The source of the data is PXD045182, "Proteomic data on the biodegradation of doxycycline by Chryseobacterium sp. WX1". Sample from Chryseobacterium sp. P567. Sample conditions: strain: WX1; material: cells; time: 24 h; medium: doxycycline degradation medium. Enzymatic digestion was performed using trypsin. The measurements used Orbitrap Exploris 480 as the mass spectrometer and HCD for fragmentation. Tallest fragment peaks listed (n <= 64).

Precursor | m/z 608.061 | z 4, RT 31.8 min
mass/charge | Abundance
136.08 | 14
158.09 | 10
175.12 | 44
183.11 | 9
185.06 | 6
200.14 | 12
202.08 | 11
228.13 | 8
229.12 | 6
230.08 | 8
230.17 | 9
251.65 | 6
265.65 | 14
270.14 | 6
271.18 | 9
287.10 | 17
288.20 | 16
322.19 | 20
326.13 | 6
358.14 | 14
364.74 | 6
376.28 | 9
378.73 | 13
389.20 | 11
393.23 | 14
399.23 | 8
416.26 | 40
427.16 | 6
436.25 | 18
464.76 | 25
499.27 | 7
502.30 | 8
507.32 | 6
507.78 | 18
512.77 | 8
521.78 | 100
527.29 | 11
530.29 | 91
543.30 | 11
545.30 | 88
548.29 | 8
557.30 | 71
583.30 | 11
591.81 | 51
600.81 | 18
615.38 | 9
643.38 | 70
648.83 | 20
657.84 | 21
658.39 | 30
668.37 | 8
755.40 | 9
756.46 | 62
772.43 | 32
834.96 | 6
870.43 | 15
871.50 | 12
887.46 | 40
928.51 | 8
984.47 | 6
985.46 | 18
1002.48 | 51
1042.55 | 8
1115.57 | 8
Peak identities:
- y1 +R, 175.12
- y2 +I, 288.20
- y3 +Q, 416.26
- y4 +E, 545.30
- y5 +L, 658.39
- y6 +N, 772.43
- y7 +D, 887.46
- y8 +D, 1002.48
- y9 +L, 1115.57
- b1 +[TMT6plex]-Y, 393.23
- b2 +H, 530.29
- b2++, 265.65
- b3 +I, 643.38
- b3++, 322.19
- b4 +I, 756.46
- b4++, 378.73
- b5++ +N[Deamidated], 436.25
- b6 +G, 928.51
- b6++, 464.76
- b7 +N, 1042.55
- b7++, 521.78
- b8++ +A, 557.30
- b9++ +S, 600.81
- b10++ +N, 657.84
- y1-NH3, 158.09
- y2-NH3, 271.18
- y3-NH3, 399.23
- y4-H2O, 527.29
- y6-NH3, 755.40
- y7-NH3, 870.43
- y8-H2O, 984.47
- y8-NH3, 985.46
- b7-H2O++, 512.77
- b8-H2O++, 548.29
- b9-H2O++, 591.81
- b10-H2O++, 648.83
- a2, 502.30
- a3, 615.38
- int(NL-CO), 200.14
- int(NL), 228.13
- int(IN[Deamidated]), 229.12
- int(DN), 230.08
- int(N[Deamidated]GN), 287.10
- int(N[Deamidated]GNA), 358.14
- imm Y, 136.08
- tag ion, 230.17
Interpretation: [TMT6plex]-YHIIN[Deamidated]GNASNLDDNLEQIR, probability 99%
Mods: a TMT 6/10/11-plex tag on the N-terminus and deamidation on N5
Molecular formula: C101[13C]4H166N29[15N]O36
Intensity explained: 88%
Cleavages seen: 18 of 18
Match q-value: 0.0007
Neutral mass: 2428.215 Da
Order not shown by the fragments: none